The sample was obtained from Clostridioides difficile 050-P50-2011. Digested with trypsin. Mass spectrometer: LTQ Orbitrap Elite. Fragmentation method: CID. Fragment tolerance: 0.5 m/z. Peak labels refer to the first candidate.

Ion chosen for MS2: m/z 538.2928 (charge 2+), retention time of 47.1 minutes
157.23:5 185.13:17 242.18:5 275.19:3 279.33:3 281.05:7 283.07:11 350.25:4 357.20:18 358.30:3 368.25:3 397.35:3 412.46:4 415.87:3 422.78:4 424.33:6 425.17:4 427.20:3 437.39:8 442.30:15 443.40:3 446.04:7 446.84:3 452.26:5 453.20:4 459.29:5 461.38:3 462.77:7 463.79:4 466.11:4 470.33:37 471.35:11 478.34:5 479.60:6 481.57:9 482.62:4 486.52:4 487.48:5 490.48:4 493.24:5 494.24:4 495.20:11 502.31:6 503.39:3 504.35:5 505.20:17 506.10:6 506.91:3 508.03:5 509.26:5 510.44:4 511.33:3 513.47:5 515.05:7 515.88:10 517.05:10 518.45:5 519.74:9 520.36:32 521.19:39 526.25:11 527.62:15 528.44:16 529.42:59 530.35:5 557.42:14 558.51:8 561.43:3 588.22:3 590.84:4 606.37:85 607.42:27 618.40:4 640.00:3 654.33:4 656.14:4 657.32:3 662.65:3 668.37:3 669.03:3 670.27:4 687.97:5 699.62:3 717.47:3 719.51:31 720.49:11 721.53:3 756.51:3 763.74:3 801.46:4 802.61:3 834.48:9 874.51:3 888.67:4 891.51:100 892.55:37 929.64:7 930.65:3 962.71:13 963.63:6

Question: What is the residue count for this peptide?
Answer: Length: 10 residues.

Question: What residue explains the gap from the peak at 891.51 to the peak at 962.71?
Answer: The spacing comes out at 71.20. That corresponds to alanine (A), residue mass 71.04.

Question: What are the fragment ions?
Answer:
| m/z | ion |
|---|---|
| 157.23 | a2 |
| 185.13 | b2 |
| 242.18 | b3 |
| 275.19 | y2 |
| 357.20 | b4 |
| 358.30 | b4 iso1 |
| 442.30 | a5 |
| 452.26 | b5-H2O |
| 470.33 | b5 |
| 471.35 | b5 iso1 |
| 529.42 | precursor-H2O²⁺ |
| 606.37 | y5 |
| 607.42 | y5 iso1 |
| 654.33 | b7 |
| 719.51 | y6 |
| 720.49 | y6 iso1 |
| 801.46 | b8 |
| 834.48 | y7 |
| 874.51 | y8-NH3 |
| 891.51 | y8 |
| 892.55 | y8 iso1 |
| 962.71 | y9 |
| 963.63 | y9 iso1 |

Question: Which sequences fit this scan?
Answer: LAGDLPSFQK [very strong, 99%]

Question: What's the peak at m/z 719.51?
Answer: The signal at m/z 719.51 is annotated y6: the last 6 residues (LPSFQK), charge 1+.